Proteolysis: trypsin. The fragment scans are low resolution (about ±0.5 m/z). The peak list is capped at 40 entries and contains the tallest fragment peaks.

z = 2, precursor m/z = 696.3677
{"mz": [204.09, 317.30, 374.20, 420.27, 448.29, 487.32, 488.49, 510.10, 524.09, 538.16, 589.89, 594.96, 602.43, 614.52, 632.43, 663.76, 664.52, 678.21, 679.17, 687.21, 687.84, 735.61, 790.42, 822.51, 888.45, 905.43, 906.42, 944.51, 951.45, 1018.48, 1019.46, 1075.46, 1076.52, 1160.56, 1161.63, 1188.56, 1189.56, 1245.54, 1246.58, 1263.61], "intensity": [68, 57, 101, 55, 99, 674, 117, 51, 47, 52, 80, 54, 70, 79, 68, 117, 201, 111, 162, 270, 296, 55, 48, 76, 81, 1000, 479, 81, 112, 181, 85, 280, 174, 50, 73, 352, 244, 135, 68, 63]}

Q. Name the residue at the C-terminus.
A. Lysine, K.

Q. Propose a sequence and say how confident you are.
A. RYGAPSSADLGLGK
Confidence: 99%

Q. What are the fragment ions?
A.
m/z 204.09: y(2)
m/z 317.30: y(3)
m/z 374.20: y(4)
m/z 487.32: y(5)
m/z 602.43: y(6)
m/z 944.51: y(10)
m/z 448.29: b(4)
m/z 632.43: b(6)
m/z 790.42: b(8)
m/z 905.43: b(9)
m/z 1018.48: b(10)
m/z 1075.46: b(11)
m/z 538.16: b(11) 2+
m/z 1188.56: b(12)
m/z 594.96: b(12) 2+
m/z 1245.54: b(13)
m/z 888.45: b(9)-NH3
m/z 420.27: a(4)
m/z 1160.56: a(12)
m/z 687.21: parent-H2O 2+
m/z 488.49: y(5) M+1
m/z 906.42: b(9) M+1
m/z 1019.46: b(10) M+1
m/z 1076.52: b(11) M+1
m/z 1189.56: b(12) M+1
m/z 1246.58: b(13) M+1